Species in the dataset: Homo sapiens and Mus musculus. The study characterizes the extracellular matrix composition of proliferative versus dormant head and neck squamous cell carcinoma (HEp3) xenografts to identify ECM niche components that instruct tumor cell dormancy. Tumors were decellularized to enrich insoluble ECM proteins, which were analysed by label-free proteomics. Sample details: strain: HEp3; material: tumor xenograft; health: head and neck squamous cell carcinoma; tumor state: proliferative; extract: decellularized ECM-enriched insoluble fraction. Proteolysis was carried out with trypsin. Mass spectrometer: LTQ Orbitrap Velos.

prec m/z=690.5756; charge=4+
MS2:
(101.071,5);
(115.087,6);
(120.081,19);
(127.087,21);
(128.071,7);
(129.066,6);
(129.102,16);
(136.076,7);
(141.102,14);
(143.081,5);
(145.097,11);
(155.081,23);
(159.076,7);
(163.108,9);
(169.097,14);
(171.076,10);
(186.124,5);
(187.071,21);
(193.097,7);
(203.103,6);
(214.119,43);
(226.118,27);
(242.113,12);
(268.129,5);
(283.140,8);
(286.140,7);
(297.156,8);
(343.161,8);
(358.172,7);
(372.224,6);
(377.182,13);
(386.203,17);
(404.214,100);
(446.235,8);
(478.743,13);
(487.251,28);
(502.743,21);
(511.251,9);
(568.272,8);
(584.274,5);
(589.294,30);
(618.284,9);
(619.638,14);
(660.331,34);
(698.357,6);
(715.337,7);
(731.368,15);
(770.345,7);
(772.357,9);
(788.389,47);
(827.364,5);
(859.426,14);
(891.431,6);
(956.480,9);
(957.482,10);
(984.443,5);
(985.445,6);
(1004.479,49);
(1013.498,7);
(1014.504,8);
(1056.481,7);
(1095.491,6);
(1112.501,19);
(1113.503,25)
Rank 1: QGPSGSSGERGPP(ox)GPMGPPGLAGPP(ox)GESGR
Confidence in the match: outside chance
Other candidates: QGPSGSSGERGPPGPMGPP(ox)GLAGPP(ox)GESGR (outside chance)
Localization is not certain.
Observed mass: 2758.273 Da
Fragment matches (first sequence):
101.071	a1
283.140	b3
358.172	y7 2+
478.743	y10 2+
618.284	y6
715.337	y7
772.357	y8
956.480	y10
957.482	y10 M+1
1013.498	y11
1014.504	y11 M+1